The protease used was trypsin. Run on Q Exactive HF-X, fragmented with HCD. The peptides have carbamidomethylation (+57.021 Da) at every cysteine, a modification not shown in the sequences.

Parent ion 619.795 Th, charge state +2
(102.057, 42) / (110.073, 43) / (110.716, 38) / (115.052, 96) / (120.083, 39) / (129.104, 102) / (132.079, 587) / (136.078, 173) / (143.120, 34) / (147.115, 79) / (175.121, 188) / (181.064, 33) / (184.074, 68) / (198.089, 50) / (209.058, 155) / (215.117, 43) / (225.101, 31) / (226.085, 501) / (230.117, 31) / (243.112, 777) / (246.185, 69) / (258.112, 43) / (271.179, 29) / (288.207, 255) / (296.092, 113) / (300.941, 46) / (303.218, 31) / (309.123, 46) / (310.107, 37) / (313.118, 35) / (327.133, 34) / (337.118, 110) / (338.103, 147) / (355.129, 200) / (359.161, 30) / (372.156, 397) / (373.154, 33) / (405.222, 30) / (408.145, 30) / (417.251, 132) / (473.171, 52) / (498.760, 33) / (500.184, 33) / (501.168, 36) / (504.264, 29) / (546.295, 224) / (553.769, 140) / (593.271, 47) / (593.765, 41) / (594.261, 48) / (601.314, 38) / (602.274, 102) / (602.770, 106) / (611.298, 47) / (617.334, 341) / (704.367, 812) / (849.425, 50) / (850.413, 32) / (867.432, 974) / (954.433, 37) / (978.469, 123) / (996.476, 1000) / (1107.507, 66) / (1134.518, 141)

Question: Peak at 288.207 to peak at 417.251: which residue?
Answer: They sit 129.044 apart, and that matches glutamate (E) (residue mass 129.043).

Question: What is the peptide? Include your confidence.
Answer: NQEYSAEEIR, 99%

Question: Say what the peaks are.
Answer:
* 102.057 = Imm-E
* 136.078 = Imm-Y
* 175.121 = y1
* 215.117 = a2
* 225.101 = b2-H2O
* 226.085 = b2-NH3
* 230.117 = internal QE-CO
* 243.112 = b2
* 258.112 = internal QE
* 271.179 = y2-NH3
* 288.207 = y2
* 355.129 = b3-NH3
* 372.156 = b3
* 417.251 = y3
* 546.295 = y4
* 553.769 = y9-H2O++
* 617.334 = y5
* 704.367 = y6
* 849.425 = y7-H2O
* 850.413 = y7-NH3
* 867.432 = y7
* 978.469 = y8-H2O
* 996.476 = y8
* 1107.507 = y9-NH3